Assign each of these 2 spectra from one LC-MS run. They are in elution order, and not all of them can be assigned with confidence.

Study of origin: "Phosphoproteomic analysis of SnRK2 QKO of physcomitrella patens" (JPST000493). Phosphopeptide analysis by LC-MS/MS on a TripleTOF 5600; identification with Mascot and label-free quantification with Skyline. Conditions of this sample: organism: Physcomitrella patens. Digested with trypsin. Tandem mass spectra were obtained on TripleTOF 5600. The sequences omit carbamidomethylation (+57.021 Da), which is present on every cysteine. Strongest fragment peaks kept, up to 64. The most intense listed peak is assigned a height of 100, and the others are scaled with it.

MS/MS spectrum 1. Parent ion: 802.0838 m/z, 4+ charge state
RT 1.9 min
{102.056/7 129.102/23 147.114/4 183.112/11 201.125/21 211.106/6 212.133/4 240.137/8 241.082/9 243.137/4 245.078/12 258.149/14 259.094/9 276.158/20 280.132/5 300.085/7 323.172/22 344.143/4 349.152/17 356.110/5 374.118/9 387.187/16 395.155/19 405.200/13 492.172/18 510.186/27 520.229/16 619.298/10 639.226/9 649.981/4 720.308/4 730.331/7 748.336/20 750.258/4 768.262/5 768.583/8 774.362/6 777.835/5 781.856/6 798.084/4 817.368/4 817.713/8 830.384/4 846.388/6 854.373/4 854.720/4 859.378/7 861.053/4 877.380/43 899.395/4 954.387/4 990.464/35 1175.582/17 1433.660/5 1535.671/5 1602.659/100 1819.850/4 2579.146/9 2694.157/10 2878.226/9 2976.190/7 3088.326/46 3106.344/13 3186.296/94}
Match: no peptide assigned

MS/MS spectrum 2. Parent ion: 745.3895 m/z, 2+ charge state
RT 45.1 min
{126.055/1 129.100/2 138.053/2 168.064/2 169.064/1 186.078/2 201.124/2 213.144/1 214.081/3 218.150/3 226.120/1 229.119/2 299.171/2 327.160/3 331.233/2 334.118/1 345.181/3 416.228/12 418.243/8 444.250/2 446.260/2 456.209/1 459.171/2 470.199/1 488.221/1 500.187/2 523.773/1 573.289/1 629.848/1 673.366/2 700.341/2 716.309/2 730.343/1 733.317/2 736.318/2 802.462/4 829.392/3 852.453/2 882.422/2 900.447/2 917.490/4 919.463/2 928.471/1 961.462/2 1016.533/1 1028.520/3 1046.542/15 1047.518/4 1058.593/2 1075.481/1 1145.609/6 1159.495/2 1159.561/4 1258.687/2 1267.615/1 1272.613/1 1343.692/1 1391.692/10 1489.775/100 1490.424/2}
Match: SGKSNVWANTNLAK, probability 0.50; SGSKNVWANTNLAK, probability 0.10; another sequence or form, probability 0.40
The peaks leave doubt about the order of one residue pair.
Explained peaks (first sequence): 1489.775 = precursor | 917.490 = y8 | 1159.561 = b11 | 218.150 = y2 | 201.124 = y2-17 | 673.366 = y12^2 | 331.233 = y3 | 900.447 = y8-17 | 1343.692 = b13 | 573.289 = b6 | 1272.613 = b12 | 1016.533 = y9